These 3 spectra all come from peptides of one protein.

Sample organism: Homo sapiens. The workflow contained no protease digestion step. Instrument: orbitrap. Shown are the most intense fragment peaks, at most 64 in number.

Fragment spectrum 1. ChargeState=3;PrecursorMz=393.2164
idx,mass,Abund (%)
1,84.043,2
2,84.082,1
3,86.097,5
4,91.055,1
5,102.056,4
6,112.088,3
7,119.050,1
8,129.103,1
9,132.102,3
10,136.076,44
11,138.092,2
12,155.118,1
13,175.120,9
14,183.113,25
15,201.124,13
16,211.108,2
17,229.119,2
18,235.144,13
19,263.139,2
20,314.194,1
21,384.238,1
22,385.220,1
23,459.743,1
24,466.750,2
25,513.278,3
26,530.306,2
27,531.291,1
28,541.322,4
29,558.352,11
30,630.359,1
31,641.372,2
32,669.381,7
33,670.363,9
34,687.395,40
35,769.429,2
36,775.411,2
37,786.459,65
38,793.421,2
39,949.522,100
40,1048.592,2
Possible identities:
  EVYVENIRR	99%
Peak annotations:
mz,ion
86.097,L/I immonium
102.056,a1+
112.088,R-NH3 immonium
136.076,Y immonium
175.120,y1+
201.124,a2+
211.108,b2-H2O+
229.119,b2+
235.144,int. VY-CO
263.139,int. VY
314.194,y2-NH3+
384.238,int. NIR
385.220,y6-NH3++
466.750,y7-NH3++
513.278,int. ENIR
541.322,y4-NH3+
558.352,y4+
669.381,y5-H2O+
670.363,y5-NH3+
687.395,y5+
769.429,y6-NH3+
786.459,y6+
949.522,y7+
1048.592,y8+

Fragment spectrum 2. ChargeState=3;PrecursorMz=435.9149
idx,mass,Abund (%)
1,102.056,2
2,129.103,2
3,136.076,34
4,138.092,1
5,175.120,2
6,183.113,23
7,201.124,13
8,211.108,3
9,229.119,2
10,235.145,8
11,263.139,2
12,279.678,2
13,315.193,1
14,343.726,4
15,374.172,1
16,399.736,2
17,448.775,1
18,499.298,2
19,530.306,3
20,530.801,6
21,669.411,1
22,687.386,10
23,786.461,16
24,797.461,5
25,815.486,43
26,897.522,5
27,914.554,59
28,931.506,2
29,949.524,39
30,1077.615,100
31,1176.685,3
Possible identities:
  EVYVENIRRK	99%
Peak annotations:
mz,ion
102.056,a1+
129.103,y1-H2O+
136.076,Y immonium
201.124,a2+
211.108,b2-H2O+
229.119,b2+
235.145,int. VY-CO
263.139,int. VY
343.726,y5++
374.172,b3-H2O+
399.736,y6-NH3++
448.775,y7-H2O++
530.306,y8-H2O++
530.801,y8-NH3++
669.411,y5-NH3+
815.486,y6+
897.522,y7-NH3+
914.554,y7+
1077.615,y8+
1176.685,y9+

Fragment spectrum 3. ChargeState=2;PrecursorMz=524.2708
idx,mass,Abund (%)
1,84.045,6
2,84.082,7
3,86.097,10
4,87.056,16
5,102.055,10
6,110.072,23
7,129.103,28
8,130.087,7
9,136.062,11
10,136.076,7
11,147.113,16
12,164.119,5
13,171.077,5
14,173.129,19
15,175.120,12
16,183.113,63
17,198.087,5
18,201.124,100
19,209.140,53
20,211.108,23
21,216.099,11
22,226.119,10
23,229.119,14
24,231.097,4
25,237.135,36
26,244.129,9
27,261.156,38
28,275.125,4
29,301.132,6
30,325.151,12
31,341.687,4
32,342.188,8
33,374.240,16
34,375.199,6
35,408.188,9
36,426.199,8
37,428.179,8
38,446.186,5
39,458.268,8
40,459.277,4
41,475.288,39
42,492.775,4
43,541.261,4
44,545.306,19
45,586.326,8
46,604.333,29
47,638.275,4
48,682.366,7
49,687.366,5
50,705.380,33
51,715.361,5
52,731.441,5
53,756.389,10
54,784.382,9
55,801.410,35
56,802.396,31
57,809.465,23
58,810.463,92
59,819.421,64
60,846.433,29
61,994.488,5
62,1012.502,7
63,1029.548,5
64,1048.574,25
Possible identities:
  EVNTETLNK	99%
Peak annotations:
mz,ion
84.045,E-H2O immonium
84.082,K-NH3 immonium
86.097,L/I immonium
87.056,N immonium
102.055,a1+
129.103,y1-H2O+
130.087,y1-NH3+
147.113,y1+
198.087,int. NT-H2O
201.124,a2+
211.108,b2-H2O+
216.099,int. NT
229.119,b2+
231.097,int. TE
244.129,y2-NH3+
261.156,y2+
325.151,b3-H2O+
374.240,y3+
426.199,b4-H2O+
446.186,int. NTET
475.288,y4+
586.326,y5-H2O+
604.333,y5+
687.366,y6-H2O+
705.380,y6+
801.410,y7-H2O+
802.396,y7-NH3+
819.421,y7+

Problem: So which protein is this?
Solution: MYND-type zinc finger-containing chromatin reader ZMYND8 (ZMYND8, Q9ULU4).

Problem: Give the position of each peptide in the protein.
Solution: EVYVENIRR (347-355), EVYVENIRRK (347-356), EVNTETLNK (1076-1084).

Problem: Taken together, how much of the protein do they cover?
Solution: They cover 19 of 1186 residues (2%).